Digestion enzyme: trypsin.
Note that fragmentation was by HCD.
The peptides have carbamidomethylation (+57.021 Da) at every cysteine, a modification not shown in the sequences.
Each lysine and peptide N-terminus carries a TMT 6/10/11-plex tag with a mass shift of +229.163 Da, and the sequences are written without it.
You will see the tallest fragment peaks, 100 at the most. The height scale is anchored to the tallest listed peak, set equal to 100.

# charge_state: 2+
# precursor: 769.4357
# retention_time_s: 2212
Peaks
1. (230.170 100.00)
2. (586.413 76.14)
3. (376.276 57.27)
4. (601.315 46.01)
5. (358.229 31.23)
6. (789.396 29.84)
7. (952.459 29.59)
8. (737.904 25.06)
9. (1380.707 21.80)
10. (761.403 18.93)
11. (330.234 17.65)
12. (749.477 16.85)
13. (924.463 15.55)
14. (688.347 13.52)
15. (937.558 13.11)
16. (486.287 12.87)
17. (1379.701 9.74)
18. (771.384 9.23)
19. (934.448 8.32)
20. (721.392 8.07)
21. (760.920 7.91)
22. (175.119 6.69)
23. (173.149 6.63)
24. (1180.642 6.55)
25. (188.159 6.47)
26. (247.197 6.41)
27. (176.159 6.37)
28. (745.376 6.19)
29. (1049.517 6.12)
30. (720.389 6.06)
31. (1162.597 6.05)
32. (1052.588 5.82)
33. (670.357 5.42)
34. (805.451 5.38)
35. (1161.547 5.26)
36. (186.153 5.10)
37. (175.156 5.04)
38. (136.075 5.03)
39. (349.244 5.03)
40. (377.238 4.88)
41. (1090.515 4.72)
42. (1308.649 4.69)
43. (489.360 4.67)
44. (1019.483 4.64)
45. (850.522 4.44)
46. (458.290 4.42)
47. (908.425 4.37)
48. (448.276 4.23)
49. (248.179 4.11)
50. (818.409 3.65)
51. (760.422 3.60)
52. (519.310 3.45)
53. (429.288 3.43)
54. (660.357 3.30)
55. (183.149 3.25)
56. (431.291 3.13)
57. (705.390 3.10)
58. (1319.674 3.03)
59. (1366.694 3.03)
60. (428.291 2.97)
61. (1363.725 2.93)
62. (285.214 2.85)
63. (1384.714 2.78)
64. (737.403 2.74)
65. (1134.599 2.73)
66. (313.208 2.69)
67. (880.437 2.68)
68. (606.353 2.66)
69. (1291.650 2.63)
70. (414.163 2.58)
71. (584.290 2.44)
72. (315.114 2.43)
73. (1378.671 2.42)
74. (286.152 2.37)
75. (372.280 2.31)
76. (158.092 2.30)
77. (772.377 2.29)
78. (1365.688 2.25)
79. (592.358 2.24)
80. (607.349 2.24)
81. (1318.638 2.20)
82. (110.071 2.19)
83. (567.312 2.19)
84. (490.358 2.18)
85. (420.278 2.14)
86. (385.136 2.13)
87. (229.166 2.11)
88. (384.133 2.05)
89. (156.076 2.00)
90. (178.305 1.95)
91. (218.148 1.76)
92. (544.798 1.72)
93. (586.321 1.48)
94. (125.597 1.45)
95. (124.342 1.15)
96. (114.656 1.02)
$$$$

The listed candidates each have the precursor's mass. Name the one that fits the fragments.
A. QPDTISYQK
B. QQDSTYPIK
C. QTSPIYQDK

Choose B, QQDSTYPIK. Matching b and y ions: 4 for A, 16 for B and 4 for C.

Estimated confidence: firm
Peak annotations: {"immonium Y": 136.075, "tag ion": 230.170, "a1": 330.234, "b1": 358.229, "y1": 376.276, "a2": 458.290, "b2": 486.287, "y2": 489.360, "b3-NH3": 584.290, "y3": 586.413, "b3": 601.315, "a4": 660.357, "b4": 688.347, "y4": 749.477, "parent-NH3++": 760.920, "a5": 761.403, "b5-H2O": 771.384, "b5": 789.396, "y5": 850.522, "a6": 924.463, "b6-H2O": 934.448, "y6": 937.558, "b6": 952.459, "b7": 1049.517, "y7": 1052.588, "a8": 1134.599, "b8": 1162.597, "y8": 1180.642}